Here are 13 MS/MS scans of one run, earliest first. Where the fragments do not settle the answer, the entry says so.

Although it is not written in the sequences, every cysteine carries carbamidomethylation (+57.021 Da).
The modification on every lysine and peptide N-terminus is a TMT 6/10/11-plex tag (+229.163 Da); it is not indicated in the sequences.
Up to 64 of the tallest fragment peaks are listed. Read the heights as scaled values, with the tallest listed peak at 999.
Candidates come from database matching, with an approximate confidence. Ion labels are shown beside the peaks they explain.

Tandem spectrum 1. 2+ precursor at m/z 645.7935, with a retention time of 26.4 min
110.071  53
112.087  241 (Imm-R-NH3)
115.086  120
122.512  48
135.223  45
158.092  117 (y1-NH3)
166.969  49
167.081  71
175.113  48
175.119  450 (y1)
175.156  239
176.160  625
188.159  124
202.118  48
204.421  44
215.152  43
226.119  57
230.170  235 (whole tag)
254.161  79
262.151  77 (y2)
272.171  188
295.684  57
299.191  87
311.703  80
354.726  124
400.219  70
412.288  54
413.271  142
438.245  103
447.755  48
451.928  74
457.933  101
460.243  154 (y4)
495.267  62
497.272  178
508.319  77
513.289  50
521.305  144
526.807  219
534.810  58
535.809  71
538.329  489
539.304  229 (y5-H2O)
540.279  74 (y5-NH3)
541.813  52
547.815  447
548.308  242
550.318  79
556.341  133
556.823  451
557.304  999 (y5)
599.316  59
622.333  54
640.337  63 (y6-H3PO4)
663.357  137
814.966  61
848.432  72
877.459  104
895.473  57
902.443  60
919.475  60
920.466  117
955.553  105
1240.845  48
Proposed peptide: S[Phospho]RT[Phospho]PPTSR 98%
Modified residues: phosphorylation on S1 and phosphorylation on T3
Molecular formula: C44[13C]4H86N15[15N]O21P2
Order not fixed by the main ion series: S1-T3, P5-T6

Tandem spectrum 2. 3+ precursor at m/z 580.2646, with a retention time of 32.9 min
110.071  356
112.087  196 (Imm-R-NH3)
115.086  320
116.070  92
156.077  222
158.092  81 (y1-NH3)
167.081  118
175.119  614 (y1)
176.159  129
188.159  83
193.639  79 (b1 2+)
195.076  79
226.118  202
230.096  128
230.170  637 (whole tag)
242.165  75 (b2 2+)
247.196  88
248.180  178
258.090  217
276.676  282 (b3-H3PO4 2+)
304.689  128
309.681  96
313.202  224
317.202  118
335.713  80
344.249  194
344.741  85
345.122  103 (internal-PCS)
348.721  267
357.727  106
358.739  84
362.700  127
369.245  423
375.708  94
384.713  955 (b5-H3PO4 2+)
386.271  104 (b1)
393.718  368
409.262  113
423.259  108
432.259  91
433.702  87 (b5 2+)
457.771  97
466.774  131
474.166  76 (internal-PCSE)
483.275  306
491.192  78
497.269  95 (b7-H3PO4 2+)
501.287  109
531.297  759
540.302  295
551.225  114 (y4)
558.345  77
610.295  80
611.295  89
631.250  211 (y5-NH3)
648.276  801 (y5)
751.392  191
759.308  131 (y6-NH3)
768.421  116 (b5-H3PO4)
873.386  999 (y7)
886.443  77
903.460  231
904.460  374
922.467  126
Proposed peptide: RPS[Phospho]TDPQPCSER 90%; alternatively RPST[Phospho]DPQPCSER 10%
Modified residues: phosphorylation on S3
Molecular formula: C64[13C]4H113N21[15N]O27PS
Order not fixed by the main ion series: S3-D5, P6-Q7, C9-E11

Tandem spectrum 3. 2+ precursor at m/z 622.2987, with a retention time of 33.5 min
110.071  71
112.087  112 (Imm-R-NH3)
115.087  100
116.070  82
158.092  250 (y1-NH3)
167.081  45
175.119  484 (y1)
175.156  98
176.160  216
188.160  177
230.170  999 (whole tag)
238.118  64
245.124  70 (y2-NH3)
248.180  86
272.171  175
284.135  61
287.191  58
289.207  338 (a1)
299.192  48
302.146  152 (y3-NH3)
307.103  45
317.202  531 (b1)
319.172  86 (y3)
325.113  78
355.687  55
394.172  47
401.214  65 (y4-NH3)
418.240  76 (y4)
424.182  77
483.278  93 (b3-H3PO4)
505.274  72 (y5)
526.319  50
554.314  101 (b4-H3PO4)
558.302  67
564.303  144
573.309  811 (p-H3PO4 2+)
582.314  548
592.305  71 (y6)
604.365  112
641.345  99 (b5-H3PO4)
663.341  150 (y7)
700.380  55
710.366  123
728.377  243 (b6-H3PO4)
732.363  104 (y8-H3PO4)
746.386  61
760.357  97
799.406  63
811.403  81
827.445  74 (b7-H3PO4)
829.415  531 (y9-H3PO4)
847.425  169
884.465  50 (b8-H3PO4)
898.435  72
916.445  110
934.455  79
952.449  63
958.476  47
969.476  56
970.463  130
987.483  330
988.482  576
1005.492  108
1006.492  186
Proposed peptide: SPS[Phospho]ASSVGSR 95%
Modified residues: phosphorylation on S3
Molecular formula: C44[13C]4H84N14[15N]O21P
Order not fixed by the main ion series: P2-S3, G8-S9

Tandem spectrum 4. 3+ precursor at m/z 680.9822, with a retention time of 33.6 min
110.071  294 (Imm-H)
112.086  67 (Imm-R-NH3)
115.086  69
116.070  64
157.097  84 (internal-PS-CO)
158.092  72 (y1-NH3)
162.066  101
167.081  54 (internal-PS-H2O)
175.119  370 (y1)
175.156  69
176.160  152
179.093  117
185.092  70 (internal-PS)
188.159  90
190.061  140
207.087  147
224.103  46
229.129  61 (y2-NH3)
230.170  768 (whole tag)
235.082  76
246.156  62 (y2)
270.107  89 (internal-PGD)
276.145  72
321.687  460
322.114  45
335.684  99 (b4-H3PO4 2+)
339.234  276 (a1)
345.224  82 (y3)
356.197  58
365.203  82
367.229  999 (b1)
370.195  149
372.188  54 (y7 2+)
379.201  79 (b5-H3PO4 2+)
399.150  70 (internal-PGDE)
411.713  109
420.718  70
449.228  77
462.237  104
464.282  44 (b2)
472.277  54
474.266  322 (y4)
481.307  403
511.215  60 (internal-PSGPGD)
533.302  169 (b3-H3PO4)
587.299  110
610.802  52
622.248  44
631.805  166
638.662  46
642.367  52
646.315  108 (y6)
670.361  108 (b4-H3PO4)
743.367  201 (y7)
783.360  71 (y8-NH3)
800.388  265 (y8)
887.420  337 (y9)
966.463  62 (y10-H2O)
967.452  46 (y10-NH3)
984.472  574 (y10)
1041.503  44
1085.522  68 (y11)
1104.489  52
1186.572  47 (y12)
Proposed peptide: HPS[Phospho]HSTTPSGPGDEVAR 95%
Modified residues: phosphorylation on S3
Molecular formula: C79[13C]4H131N25[15N]O32P
Order not fixed by the main ion series: S3-S5, G12-D13

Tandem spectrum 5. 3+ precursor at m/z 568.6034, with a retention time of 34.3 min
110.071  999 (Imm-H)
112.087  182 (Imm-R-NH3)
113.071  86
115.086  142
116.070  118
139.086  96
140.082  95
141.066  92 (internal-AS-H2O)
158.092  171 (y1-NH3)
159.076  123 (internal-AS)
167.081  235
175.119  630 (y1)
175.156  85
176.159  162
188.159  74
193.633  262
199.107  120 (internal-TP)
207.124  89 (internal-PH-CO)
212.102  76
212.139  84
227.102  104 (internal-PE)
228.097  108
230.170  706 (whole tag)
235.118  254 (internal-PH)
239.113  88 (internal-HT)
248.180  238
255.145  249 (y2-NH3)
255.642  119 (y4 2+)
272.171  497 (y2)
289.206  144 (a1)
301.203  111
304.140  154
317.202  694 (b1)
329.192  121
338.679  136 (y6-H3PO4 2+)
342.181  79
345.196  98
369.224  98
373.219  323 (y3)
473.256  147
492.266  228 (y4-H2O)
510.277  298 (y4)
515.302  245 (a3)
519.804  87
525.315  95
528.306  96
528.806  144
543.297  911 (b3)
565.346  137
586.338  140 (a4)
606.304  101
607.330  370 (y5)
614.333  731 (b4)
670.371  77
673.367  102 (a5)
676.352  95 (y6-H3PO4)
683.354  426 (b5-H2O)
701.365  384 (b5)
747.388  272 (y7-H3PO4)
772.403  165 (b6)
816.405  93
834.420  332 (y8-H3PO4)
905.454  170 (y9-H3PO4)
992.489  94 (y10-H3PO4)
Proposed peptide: SPEASASAS[Phospho]PHTPR 99%
Modified residues: phosphorylation on S9
Molecular formula: C65[13C]4H112N20[15N]O27P
Order not fixed by the main ion series: P2-E3, S7-S9

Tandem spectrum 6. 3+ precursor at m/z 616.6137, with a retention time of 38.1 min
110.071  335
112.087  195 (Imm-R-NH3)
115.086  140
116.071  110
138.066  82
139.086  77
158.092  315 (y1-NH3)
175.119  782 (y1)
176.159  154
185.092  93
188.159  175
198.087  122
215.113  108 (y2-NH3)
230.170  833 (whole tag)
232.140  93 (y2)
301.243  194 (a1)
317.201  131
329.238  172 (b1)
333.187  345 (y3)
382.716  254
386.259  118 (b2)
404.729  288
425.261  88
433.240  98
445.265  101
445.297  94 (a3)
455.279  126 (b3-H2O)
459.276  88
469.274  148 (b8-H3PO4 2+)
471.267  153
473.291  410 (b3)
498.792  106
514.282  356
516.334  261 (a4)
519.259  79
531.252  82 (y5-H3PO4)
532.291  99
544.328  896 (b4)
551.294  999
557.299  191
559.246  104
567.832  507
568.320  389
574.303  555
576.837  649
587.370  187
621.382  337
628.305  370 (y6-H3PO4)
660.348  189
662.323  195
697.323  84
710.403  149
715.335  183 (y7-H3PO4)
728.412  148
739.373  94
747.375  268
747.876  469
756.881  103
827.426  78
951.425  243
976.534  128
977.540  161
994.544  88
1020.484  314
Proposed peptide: VGSAAPS[Phospho]RSPS[Phospho]ETGR 90%; alternatively VGSAAPSRS[Phospho]PS[Phospho]ETGR 5%
Modified residues: phosphorylation on S7 and phosphorylation on S11
Molecular formula: C66[13C]4H121N22[15N]O31P2
Order not fixed by the main ion series: A5-E12

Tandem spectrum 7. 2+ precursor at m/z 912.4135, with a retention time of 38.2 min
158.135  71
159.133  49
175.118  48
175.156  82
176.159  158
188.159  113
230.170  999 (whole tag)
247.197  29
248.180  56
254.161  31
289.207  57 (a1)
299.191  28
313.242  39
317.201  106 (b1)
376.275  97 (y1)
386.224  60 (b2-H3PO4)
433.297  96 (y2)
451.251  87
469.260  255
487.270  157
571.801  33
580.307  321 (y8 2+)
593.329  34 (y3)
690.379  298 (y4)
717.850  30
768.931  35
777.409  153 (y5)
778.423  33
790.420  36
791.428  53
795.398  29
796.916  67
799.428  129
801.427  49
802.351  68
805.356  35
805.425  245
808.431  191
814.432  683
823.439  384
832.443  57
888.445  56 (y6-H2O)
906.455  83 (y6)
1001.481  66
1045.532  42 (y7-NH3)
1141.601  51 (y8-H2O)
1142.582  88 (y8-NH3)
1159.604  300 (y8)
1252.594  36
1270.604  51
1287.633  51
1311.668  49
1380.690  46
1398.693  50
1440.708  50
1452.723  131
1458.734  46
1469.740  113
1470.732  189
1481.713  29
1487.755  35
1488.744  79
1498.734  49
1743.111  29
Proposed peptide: SS[Phospho]T[Phospho]PRESPCGK 75%; alternatively S[Phospho]ST[Phospho]PRESPCGK 25%

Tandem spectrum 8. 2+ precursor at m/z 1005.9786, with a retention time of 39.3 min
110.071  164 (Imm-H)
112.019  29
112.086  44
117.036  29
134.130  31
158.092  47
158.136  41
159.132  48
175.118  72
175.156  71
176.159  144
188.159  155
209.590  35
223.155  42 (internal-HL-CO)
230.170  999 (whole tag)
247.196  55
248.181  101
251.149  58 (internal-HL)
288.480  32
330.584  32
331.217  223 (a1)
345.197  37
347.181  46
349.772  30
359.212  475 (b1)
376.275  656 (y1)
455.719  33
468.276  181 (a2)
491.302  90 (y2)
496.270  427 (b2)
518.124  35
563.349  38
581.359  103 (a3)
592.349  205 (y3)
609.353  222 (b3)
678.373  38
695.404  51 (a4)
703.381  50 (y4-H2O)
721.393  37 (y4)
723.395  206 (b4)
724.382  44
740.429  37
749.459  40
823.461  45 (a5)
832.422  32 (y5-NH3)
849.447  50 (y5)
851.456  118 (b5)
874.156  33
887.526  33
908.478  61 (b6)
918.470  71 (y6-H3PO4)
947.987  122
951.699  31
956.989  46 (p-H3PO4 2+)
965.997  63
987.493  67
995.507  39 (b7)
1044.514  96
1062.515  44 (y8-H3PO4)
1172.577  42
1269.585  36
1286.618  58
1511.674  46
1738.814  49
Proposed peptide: EHLNQGSS[Phospho]QETDK 98%
Modified residues: phosphorylation on S8
Molecular formula: C74[13C]8H134N21[15N]2O33P
Order not fixed by the main ion series: none

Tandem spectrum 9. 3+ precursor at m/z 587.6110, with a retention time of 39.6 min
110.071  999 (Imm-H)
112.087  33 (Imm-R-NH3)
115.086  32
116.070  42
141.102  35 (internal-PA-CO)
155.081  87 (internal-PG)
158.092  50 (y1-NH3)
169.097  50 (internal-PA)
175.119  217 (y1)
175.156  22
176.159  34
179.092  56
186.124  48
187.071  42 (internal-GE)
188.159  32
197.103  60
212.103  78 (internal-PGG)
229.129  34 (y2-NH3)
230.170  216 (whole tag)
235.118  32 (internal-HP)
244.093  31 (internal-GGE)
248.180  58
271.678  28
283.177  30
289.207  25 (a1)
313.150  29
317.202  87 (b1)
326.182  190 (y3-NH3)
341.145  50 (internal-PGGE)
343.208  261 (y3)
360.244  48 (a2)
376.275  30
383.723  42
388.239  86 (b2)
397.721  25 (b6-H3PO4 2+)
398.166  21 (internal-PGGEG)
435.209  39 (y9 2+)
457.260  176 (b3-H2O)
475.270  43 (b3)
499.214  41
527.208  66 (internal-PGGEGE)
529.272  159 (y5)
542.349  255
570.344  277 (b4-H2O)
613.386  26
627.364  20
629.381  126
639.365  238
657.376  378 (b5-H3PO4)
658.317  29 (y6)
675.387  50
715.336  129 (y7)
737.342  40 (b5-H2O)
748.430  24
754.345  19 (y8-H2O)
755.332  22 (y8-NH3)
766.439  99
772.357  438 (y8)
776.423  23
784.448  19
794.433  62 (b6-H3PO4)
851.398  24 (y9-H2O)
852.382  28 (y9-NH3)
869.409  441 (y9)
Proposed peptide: SASLS[Phospho]HPGGEGEPAR 80%; alternatively SAS[Phospho]LSHPGGEGEPAR 20%

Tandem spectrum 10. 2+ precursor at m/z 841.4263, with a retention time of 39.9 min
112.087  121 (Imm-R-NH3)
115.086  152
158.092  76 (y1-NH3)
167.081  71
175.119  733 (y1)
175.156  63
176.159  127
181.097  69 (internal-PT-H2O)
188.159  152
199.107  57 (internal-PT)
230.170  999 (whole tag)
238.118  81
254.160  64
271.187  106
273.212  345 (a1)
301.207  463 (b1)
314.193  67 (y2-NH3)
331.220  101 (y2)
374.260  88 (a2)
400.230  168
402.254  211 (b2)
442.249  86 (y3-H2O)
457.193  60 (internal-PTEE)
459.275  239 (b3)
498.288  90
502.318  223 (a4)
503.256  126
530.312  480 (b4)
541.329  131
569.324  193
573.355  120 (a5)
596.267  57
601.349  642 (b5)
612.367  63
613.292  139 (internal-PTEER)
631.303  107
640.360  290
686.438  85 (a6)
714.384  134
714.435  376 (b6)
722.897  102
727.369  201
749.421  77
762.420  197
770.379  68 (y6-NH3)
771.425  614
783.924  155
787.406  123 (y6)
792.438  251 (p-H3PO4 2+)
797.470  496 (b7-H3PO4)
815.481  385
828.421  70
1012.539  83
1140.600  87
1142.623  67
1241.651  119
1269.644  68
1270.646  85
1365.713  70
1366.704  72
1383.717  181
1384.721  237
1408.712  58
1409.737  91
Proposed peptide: ATGAALT[Phospho]PTEERR 95%
Modified residues: phosphorylation on T7
Molecular formula: C64[13C]4H118N20[15N]O26P
Order not fixed by the main ion series: P8-E11

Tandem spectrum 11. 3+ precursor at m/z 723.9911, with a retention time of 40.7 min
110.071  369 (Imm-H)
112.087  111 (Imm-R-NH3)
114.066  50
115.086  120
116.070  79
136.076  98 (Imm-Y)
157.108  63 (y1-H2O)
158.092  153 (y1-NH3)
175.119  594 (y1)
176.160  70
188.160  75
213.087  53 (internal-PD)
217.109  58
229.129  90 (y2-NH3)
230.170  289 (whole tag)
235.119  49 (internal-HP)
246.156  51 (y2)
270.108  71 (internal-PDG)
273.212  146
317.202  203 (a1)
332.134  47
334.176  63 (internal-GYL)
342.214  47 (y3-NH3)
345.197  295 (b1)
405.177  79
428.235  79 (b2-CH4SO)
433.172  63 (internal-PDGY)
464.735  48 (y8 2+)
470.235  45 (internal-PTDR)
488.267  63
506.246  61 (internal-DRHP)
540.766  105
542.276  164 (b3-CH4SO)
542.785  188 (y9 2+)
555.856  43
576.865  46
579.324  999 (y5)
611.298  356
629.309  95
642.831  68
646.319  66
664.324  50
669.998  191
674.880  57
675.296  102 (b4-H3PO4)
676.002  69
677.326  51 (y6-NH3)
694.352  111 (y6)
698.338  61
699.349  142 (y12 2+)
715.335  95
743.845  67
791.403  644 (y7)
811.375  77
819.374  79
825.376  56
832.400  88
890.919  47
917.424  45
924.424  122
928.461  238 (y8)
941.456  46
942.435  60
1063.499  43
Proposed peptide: DM[Oxidation]NS[Phospho]PTDRHPDGYLAR 99%
Modified residues: oxidation on M2 and phosphorylation on S4
Molecular formula: C84[13C]4H138N26[15N]O33PS
Order not fixed by the main ion series: M2-S4, P5-D7, G12-L14

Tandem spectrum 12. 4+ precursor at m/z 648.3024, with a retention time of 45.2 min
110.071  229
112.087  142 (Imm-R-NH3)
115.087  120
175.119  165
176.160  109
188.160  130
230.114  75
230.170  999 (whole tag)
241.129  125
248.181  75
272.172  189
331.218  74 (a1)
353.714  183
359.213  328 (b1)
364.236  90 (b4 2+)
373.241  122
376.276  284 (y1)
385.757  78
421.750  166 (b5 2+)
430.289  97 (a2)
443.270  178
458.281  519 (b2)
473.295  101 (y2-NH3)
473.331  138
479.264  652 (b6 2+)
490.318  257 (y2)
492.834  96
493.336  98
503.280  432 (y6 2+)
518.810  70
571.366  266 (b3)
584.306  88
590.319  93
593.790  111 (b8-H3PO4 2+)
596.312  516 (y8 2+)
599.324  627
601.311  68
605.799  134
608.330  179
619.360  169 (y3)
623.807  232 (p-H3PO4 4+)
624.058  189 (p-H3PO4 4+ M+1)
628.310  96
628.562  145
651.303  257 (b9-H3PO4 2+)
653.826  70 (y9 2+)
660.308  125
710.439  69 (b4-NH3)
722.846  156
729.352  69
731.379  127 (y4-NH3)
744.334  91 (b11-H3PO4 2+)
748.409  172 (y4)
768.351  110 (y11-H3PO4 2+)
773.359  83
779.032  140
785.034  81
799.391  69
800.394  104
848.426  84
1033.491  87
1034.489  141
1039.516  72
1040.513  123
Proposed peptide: EVLRDDCS[Phospho]DGETREENK 99%
Modified residues: phosphorylation on S8
Molecular formula: C95[13C]8H171N28[15N]2O43PS
Order not fixed by the main ion series: C7-S8, G10-E11, T12-R13

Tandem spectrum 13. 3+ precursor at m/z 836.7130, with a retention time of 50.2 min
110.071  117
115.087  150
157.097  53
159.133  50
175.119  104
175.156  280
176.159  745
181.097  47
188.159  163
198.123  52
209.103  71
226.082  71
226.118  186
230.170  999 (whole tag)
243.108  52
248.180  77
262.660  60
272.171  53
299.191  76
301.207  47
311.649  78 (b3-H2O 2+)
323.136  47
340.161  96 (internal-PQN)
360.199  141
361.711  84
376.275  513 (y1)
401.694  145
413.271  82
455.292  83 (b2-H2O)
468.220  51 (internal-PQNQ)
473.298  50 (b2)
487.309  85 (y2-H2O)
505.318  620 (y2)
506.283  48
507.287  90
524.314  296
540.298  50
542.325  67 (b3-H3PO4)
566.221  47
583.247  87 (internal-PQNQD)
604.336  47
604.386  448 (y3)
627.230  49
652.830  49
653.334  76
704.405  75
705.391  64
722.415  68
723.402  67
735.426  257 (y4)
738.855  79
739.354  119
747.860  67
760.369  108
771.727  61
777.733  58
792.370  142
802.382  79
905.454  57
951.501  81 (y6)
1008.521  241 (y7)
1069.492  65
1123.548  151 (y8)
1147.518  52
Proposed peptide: SRS[Phospho]PT[Phospho]PQNQDGDTMVEK 60%; alternatively S[Phospho]RSPT[Phospho]PQNQDGDTMVEK 25%; alternatively S[Phospho]RS[Phospho]PTPQNQDGDTMVEK 15%

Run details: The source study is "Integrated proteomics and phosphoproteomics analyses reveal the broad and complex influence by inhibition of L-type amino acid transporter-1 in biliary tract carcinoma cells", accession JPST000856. Biological source: Homo sapiens. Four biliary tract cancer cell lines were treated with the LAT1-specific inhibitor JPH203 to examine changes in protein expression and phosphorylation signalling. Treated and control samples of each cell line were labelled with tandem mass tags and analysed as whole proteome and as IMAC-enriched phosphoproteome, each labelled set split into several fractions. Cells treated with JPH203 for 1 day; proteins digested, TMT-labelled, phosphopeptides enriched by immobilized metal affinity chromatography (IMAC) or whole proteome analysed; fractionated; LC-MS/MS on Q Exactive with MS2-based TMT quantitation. Proteins were proteolysed with trypsin. The mass spectrometer was Q Exactive.